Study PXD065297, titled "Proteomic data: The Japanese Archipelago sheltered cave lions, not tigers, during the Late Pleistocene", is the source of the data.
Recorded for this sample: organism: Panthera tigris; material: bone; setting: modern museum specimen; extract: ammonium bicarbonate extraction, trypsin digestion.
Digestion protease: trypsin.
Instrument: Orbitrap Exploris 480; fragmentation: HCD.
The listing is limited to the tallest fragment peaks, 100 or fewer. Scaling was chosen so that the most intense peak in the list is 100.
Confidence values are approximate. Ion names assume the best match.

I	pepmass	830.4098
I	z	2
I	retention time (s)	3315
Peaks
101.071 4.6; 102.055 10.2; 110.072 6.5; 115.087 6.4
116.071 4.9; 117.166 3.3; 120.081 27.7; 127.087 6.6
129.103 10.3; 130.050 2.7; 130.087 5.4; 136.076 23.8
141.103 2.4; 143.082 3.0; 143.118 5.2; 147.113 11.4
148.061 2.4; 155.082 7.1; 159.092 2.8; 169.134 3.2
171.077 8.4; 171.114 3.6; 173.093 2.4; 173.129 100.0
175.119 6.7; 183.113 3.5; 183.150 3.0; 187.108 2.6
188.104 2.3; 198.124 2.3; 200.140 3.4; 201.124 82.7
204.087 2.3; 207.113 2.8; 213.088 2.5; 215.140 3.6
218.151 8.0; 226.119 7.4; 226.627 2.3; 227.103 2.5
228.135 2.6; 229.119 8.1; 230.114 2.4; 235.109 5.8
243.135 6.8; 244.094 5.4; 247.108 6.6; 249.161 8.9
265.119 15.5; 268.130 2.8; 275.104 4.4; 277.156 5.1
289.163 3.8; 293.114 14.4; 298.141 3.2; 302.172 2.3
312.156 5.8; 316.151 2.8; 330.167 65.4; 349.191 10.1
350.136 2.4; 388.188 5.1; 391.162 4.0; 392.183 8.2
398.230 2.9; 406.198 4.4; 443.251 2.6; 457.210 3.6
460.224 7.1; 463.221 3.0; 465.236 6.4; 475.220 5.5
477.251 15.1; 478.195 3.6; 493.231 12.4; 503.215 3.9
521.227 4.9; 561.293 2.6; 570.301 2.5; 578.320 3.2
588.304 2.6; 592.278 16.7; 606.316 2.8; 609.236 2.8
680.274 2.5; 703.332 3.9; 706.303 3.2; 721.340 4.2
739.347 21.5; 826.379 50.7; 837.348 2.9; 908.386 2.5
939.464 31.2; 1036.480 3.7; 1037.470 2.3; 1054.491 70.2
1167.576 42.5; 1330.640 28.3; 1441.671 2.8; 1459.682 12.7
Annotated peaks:
147.113	y(1) +K
218.151	y(2) +A
349.191	y(3) +M
477.251	y(4) +Q
592.278	y(5) +N(deam)
739.347	y(6) +F
826.379	y(7) +S
939.464	y(8) +L
1054.491	y(9) +D
1167.576	y(10) +L
1330.640	y(11) +Y
1459.682	y(12) +E
201.124	b(2) +SL
330.167	b(3) +E
493.231	b(4) +Y
606.316	b(5) +L
721.340	b(6) +D
129.103	y(1)-18
130.087	y(1)-17
200.140	y(2)-18
460.224	y(4)-17
1036.480	y(9)-18
1037.470	y(9)-17
1441.671	y(12)-18
183.113	b(2)-18
312.156	b(3)-18
475.220	b(4)-18
588.304	b(5)-18
703.332	b(6)-18
173.129	a(2)
302.172	a(3)
465.236	a(4)
578.320	a(5)
207.113	int. SF-28
215.140	int. LE-28
229.119	int. LD
235.109	int. SF
243.135	int. LE
244.094	int. N(deam)Q
249.161	int. YL-28
265.119	int. EY-28
275.104	int. EY-18
277.156	int. YL
293.114	int. EY
298.141	int. DLS-18
316.151	int. DLS
350.136	int. SFN(deam)
388.188	int. LEY-18
391.162	int. FN(deam)Q
392.183	int. YLD
406.198	int. LEY
463.221	int. DLSF
478.195	int. SFN(deam)Q
521.227	int. EYLD
101.071	imm(Q)
102.055	imm(E)
120.081	imm(F)
136.076	imm(Y)
Peptide: SLEYLDLSFN(deam)QMAK - 90%
Modified residues: deamidation on N10
Elemental formula: C74H114N16O25S
Precursor error: +11.4 ppm
Share of listed intensity explained: 84%
Bonds covered: 12 of 13
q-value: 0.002
Stretches of unproven order: S1-L2